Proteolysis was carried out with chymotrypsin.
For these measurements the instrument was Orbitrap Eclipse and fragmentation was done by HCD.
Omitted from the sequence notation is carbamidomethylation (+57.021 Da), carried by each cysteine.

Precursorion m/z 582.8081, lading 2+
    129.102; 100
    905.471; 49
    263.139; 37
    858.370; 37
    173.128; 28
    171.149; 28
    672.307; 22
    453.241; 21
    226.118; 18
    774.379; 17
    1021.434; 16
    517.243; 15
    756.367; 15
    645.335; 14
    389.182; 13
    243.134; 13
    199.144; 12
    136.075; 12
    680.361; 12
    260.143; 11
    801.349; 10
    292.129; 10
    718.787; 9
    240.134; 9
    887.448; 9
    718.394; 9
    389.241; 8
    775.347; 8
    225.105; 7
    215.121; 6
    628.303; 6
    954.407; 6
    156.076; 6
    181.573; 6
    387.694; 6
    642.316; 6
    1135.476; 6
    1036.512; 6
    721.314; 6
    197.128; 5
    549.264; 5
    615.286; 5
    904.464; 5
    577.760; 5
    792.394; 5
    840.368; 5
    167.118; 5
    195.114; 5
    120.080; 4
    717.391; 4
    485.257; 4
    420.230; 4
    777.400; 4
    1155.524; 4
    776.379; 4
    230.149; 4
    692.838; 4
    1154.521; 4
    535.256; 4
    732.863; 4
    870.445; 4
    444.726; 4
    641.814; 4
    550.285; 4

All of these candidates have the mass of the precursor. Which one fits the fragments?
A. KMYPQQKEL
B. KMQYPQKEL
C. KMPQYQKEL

C = KMPQYQKEL. Match counts for b and y ions: 7 for A, 8 for B and 10 for C.

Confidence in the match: 99%
Fragment ions:
389.241  y3 +KEL
680.361  y5 +YQ
905.471  y7 +PQ
453.241  y7²⁺
1036.512  y8 +M
260.143  b2 +KM
485.257  b4 +PQ
243.134  b4²⁺
776.379  b6 +YQ
904.464  b7 +K
444.726  y7-NH3²⁺
887.448  b7-NH3
389.182  int. PQY
517.243  int. PQYQ
549.264  int. YQKE
645.335  int. PQYQK
774.379  int. PQYQKE
136.075  Y immonium